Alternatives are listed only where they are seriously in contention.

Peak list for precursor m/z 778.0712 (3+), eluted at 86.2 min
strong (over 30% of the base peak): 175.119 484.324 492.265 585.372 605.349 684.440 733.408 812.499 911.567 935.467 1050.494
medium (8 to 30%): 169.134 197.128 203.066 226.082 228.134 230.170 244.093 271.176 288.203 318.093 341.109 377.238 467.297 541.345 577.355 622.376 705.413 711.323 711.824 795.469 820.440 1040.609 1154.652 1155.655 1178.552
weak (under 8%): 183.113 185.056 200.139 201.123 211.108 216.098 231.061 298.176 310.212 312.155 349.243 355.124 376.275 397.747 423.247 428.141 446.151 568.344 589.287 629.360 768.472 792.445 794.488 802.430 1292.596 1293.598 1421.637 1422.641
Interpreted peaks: 175.119 -> y1 +R, 288.203 -> y2 +L, 484.324 -> y4 +PV, 585.372 -> y5 +T, 684.440 -> y6 +V, 812.499 -> y7 +Q, 911.567 -> y8 +V, 1040.609 -> y9 +E, 1154.652 -> y10 +N, 377.238 -> b1 +(tmt)-F, 492.265 -> b2 +D, 605.349 -> b3 +I, 733.408 -> b4 +Q, 820.440 -> b5 +S, 935.467 -> b6 +D, 1050.494 -> b7 +D, 1178.552 -> b8 +Q, 1292.596 -> b9 +N, 1421.637 -> b10 +E, 271.176 -> y2-NH3, 467.297 -> y4-NH3, 568.344 -> y5-NH3, 794.488 -> y7-H2O, 795.469 -> y7-NH3, 397.747 -> y7-H2O++, 802.430 -> b5-H2O, 349.243 -> a1, 577.355 -> a3, 705.413 -> a4, 792.445 -> a5, 169.134 -> internal-PV-CO, 183.113 -> internal-VT-H2O, 185.056 -> internal-SD-H2O, 197.128 -> internal-PV, 200.139 -> internal-VQ-CO, 201.123 -> internal-VT, 203.066 -> internal-SD, 216.098 -> internal-QS, 228.134 -> internal-VQ, 231.061 -> internal-DD, 244.093 -> internal-DQ, 298.176 -> internal-VTP, 310.212 -> internal-PVL, 318.093 -> internal-SDD, 446.151 -> internal-QSDD, 230.170 -> intact tag, 1155.655 -> y10 isotope, 1293.598 -> b9 isotope, 1422.641 -> b10 isotope
Candidate: (tmt)-FDIQSDDQNEVQVTPVLR
Confidence: near certain
Molecular formula: C98[13C]4H163N26[15N]O35 | Mass error: +0.4 ppm | Share of listed intensity explained: 89% | Cleavages seen: 16 of 17 | From protein: GH10642p (hebe, Q7K568) | Protein positions: 437-454 | Organism: Drosophila melanogaster | Measured neutral mass: 2331.192 Da | Stretches of unproven order: P15-V16

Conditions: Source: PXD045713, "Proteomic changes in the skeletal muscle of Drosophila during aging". The origin of the sample is Drosophila melanogaster. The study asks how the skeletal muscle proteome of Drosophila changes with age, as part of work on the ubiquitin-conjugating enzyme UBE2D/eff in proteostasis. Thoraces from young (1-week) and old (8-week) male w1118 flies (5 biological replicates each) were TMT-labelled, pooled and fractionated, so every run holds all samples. The proteins were cleaved with trypsin. Mass spectrometer Orbitrap Fusion, fragmentation HCD.